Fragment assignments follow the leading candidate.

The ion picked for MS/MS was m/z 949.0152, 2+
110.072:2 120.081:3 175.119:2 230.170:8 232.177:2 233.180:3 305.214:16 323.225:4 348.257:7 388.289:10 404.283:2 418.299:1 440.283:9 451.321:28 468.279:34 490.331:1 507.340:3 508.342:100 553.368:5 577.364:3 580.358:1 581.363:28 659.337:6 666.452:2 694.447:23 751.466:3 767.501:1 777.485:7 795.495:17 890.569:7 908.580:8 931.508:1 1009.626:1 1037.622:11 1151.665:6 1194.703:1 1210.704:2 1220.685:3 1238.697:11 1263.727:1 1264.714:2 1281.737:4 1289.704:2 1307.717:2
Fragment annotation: 451.321 -> y1 +K(tmtpro); 508.342 -> y2 +G; 659.337 -> y3 +C(triox); 468.279 -> b1 +(tmtpro)-Y; 581.363 -> b2 +I; 694.447 -> b3 +L; 795.495 -> b4 +T; 908.580 -> b5 +L; 1037.622 -> b6 +E; 1151.665 -> b7 +N; 1238.697 -> b8 +S; 490.331 -> y2-H2O; 777.485 -> b4-H2O; 890.569 -> b5-H2O; 1220.685 -> b8-H2O; 440.283 -> a1; 553.368 -> a2; 666.452 -> a3; 767.501 -> a4; 1009.626 -> a6; 1210.704 -> a8; 305.214 -> whole tag
First choice: (tmtpro)-YILTLENSC(triox)GK(tmtpro) [0.90]
Theoretical neutral mass: 1896.0160 Da; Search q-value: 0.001; Source protein: Titin (TTN, Q8WZ42); Location: 20691-20701; Organism: Homo sapiens; Observed mass: 1896.016 Da; Residues whose order the peaks leave open: none

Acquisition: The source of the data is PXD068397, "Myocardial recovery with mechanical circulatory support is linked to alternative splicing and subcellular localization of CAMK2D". The sample originates from Homo sapiens. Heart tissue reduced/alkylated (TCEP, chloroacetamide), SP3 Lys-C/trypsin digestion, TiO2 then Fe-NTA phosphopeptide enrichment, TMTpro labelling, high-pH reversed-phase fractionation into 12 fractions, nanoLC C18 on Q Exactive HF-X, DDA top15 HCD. The peptides result from digestion with trypsin. Instrument | Q Exactive HF-X. Where isotope peaks gave a fragment's charge, it was converted to its singly charged m/z.